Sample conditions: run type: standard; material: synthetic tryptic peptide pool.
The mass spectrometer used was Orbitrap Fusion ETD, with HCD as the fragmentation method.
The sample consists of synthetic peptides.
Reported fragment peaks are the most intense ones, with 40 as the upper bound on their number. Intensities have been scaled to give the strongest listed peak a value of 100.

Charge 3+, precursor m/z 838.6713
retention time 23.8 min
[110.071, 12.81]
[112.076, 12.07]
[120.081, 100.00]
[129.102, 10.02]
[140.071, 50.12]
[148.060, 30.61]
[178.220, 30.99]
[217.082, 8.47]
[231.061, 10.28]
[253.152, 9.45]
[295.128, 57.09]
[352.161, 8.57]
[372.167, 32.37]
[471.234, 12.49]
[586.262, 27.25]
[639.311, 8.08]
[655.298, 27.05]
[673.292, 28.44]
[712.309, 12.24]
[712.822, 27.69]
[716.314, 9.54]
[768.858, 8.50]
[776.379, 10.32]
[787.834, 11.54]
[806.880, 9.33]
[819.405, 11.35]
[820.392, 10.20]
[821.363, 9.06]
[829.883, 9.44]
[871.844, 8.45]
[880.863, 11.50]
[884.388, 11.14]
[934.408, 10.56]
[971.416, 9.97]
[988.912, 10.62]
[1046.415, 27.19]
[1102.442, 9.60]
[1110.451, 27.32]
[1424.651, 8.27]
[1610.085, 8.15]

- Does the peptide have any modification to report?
  Yes, report carbamidomethylation on C11.

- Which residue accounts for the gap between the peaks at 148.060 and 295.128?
  Gap 147.068: phenylalanine (F), residue mass 147.068.

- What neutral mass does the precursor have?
  2512.992 Da = 3 × (m/z − 1.00728).

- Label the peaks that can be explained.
  148.060: y1 +E
295.128: y2 +F
372.167: b3 +FSH
471.234: b4 +V
586.262: b5 +D
673.292: b6 +S
884.388: b8 +PN
971.416: b9 +S
787.834: b14++
880.863: b16++ +DA
988.912: b18++ +TD
1046.415: b19++ +D
1110.451: b20++ +Q
871.844: b16-H2O++
217.082: int SE
231.061: int DD
352.161: int HVD
110.071: H immonium
120.081: F immonium

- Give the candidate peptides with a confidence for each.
  FSHVDSPNSEC(+57.02)KGEDATDDQFE
ID confidence: very strong, 99%
Other contenders: none found